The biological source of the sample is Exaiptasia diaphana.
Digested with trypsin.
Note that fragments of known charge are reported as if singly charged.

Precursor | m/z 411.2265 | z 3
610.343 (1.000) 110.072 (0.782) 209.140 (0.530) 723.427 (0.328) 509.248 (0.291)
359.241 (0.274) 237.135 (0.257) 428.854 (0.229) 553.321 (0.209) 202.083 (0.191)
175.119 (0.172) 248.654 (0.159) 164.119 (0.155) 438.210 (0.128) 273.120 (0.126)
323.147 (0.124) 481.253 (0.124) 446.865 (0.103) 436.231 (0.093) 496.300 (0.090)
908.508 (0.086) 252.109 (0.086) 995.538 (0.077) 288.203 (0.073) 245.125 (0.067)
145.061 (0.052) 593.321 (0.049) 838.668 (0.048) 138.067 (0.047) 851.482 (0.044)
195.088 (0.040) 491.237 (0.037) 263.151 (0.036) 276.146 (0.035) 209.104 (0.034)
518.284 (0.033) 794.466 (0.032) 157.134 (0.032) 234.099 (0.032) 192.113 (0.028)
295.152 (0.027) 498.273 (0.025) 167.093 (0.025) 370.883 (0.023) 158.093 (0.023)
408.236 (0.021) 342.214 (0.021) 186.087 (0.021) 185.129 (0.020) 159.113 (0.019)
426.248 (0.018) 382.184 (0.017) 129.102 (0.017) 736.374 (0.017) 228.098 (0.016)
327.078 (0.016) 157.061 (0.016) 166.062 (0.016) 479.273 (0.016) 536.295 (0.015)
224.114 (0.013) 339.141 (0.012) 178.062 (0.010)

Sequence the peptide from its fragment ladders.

At charge 3+, a precursor m/z of 411.2265 gives a neutral mass of 1230.658 Da.

Series: y; read from: C-terminus; start: water plus a proton (19.018):
y1 175.119: +156.101 = R
y2 288.203: +113.084 = L/I
y3 359.241: +71.038 = A
y4 496.300: +137.059 = H
y5 553.321: +57.021 = G
y6 610.343: +57.022 = G
y7 723.427: +113.084 = L/I
y8 794.466: +71.039 = A
y9 851.482: +57.016 = G
y10 908.508: +57.026 = G
y11 995.538: +87.030 = S
Final y -> MH+: 236.13 = maybe H + V; order not shown

b-ion series, N-terminus onward, starting at 1.007 (a proton):
b2 237.135: +236.128 = maybe H + V; order not shown
b(n) 438.210: +201.075 = maybe N + S; order not shown
b(n) 509.248: +71.038 = A
b(n) 736.374: +227.126 = maybe A + R, or L/I + N, or Q + V; order not shown

Sequence with mass gaps: <gap 236.128>SGGALGGHALR. Leu and Ile weigh the same, so both are written L.

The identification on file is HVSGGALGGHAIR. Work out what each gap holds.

236.128: HV, 236.127 by calculation
Calculated mass 1230.658 Da; observed 1230.658 Da.

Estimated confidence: 99%
Fragment ions: 110.072 [immonium H], 145.061 [SG internal], 157.134 [AL-CO internal], 158.093 [y1-NH3], 167.093 [GH-CO internal], 175.119 [y1], 185.129 [AL internal], 186.087 [GGA internal], 195.088 [GH internal], 202.083 [SGG internal], 209.104 [HA internal], 209.140 [a2], 237.135 [b2], 248.654 [y4++], 252.109 [GGH internal], 273.120 [SGGA internal], 288.203 [y2], 323.147 [GGHA internal], 342.214 [y3-NH3], 359.241 [y3], 426.248 [y9++], 438.210 [b5], 479.273 [y4-NH3], 481.253 [a6], 491.237 [b6-H2O], 496.300 [y4], 498.273 [y11++], 509.248 [b6], 536.295 [y5-NH3], 553.321 [y5], 593.321 [y6-NH3], 610.343 [y6], 723.427 [y7], 736.374 [b9], 794.466 [y8], 851.482 [y9], 908.508 [y10], 995.538 [y11]